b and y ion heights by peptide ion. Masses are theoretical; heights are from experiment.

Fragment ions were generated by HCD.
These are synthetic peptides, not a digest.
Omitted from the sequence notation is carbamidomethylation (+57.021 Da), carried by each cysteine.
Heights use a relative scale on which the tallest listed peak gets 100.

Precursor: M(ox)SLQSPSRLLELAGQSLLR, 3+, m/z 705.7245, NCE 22
	175.119 6 <y1>
	235.075 9 <b2>
	288.203 9 <y2>
	348.159 7 <b3>
	401.287 6 <y3>
	429.264 6 <y8++>
	452.221 4 <b8++>
	476.217 7 <b4>
	488.319 9 <y4>
	508.763 13 <b9++>
	563.249 4 <b5>
	565.305 22 <b10++>
	616.378 15 <y5>
	629.827 72 <b11++>
	673.399 100 <y6>
	686.369 83 <b12++>
	721.887 93 <b13++>
	744.436 39 <y7>
	750.398 15 <b14++>
	776.962 30 <y14++>
	814.427 6 <b15++>
	820.478 43 <y15++>
	857.520 22 <y8>
	857.943 9 <b16++>
	884.507 43 <y16++>
	914.485 7 <b17++>
	941.049 19 <y17++>
	971.027 7 <b18++>
	984.565 6 <y18++>
	986.563 22 <y9>
	1129.603 4 <b10>
	1258.646 6 <b11>

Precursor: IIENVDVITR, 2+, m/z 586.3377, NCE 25
	175.119 2 <y1>
	227.175 40 <b2>
	276.167 6 <y2>
	356.218 7 <b3>
	389.251 10 <y3>
	470.261 4 <b4>
	473.254 4 <y8++>
	488.319 6 <y4>
	529.796 6 <y9++>
	569.329 5 <b5>
	603.346 31 <y5>
	684.356 1 <b6>
	702.414 10 <y6>
	783.425 1 <b7>
	816.457 28 <y7>
	945.500 100 <y8>
	1058.584 9 <y9>

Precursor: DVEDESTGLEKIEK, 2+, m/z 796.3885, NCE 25
	147.113 22 <y1>
	215.103 42 <b2>
	276.155 25 <y2>
	344.145 17 <b3>
	389.239 16 <y3>
	459.172 21 <b4>
	517.334 22 <y4>
	567.306 20 <y10++>
	588.215 20 <b5>
	602.272 2 <b11++>
	624.820 31 <y11++>
	646.377 14 <y5>
	675.247 7 <b6>
	689.341 100 <y12++>
	723.336 2 <b13++>
	738.875 39 <y13++>
	759.461 8 <y6>
	776.294 3 <b7>
	816.483 37 <y7>
	833.316 2 <b8>
	917.530 31 <y8>
	946.400 8 <b9>
	1004.562 50 <y9>
	1075.443 8 <b10>
	1133.605 25 <y10>
	1203.538 2 <b11>
	1248.632 36 <y11>
	1316.622 20 <b12>
	1377.674 21 <y12>
	1445.664 18 <b13>

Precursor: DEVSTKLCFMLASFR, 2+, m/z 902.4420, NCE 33
	175.119 22 <y1>
	245.077 74 <b2>
	322.187 5 <y2>
	344.145 28 <b3>
	387.206 2 <b7++>
	409.219 13 <y3>
	431.177 8 <b4>
	480.257 20 <y4>
	532.225 2 <b5>
	593.341 15 <y5>
	636.833 18 <y10++>
	660.320 2 <b6>
	687.357 11 <y11++>
	724.381 17 <y6>
	730.873 20 <y12++>
	773.404 16 <b7>
	780.407 16 <y13++>
	844.929 11 <y14++>
	871.449 33 <y7>
	933.435 2 <b8>
	1031.480 97 <y8>
	1144.564 100 <y9>
	1272.659 33 <y10>
	1373.707 16 <y11>
	1460.739 22 <y12>

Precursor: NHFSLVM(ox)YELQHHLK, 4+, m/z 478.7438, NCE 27
	147.113 6 <y1>
	252.109 14 <b2>
	260.197 5 <y2>
	349.685 1 <b6++>
	356.526 1 <y8+++>
	388.232 4 <y6++>
	397.256 10 <y3>
	399.178 11 <b3>
	405.538 4 <y9+++>
	438.561 8 <y10+++>
	452.754 7 <y7++>
	486.210 25 <b4>
	534.285 44 <y8++>
	554.289 1 <y13+++>
	599.294 53 <b5>
	607.803 100 <y9++>
	657.337 14 <y10++>
	662.373 6 <y5>
	698.362 15 <b6>
	775.457 11 <y6>
	845.397 1 <b7>
	904.500 9 <y7>
	1067.563 4 <y8>